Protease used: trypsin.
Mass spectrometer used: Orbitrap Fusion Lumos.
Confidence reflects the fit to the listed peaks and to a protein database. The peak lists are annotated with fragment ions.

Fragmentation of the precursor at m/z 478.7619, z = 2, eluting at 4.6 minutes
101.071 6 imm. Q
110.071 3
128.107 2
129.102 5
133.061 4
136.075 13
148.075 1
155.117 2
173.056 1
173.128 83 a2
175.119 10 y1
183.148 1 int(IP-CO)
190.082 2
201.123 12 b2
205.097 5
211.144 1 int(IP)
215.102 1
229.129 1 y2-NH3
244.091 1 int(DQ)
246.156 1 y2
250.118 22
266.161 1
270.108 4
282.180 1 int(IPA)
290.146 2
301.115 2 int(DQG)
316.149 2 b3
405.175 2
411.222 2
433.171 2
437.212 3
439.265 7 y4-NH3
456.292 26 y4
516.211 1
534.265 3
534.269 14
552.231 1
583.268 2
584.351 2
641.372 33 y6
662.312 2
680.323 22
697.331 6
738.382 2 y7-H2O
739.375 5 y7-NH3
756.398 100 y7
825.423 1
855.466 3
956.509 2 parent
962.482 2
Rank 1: VTDQGIPAR (80%); or VTDGQIPAR (10%)
Two adjacent residues could be the other way round.
Observed mass: 955.509 Da